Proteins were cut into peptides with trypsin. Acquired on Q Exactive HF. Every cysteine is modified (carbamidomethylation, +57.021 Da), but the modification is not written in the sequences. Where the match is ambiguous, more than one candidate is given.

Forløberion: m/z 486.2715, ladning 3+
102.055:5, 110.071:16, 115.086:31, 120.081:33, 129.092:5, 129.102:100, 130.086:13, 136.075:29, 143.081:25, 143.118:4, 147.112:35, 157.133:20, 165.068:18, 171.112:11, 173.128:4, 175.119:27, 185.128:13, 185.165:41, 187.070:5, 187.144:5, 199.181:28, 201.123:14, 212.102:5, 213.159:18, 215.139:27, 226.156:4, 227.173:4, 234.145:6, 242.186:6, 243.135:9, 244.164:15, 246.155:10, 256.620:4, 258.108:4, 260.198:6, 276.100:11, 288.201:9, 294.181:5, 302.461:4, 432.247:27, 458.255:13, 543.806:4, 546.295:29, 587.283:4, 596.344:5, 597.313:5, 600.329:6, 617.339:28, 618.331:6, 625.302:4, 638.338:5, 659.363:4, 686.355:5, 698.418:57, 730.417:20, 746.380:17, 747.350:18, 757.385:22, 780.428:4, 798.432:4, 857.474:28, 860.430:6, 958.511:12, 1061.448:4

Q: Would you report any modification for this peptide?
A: The answer is no.

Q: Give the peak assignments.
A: 147.112 (y1) | 234.145 (y2) | 432.247 (y4) | 546.295 (y5) | 659.363 (y6) | 857.474 (y8) | 958.511 (y9) | 543.806 (y10++) | 143.081 (b2) | 258.108 (b3) | 600.329 (b6) | 798.432 (b8) | 129.102 (y1-H2O) | 130.086 (y1-NH3) | 780.428 (b8-H2O) | 115.086 (a2)

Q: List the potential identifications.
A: AADIKTPTINPTSK [confident]

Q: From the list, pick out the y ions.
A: y1, y2, y4, y5, y6, y8, y9 and y10.

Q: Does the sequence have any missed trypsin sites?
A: Yes; the enzyme missed 1, after K5.

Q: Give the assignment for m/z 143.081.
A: The identity of the m/z 143.081 peak is b2: the first 2 residues (AA), charge 1+.

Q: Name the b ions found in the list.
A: b2, b3, b6 and b8.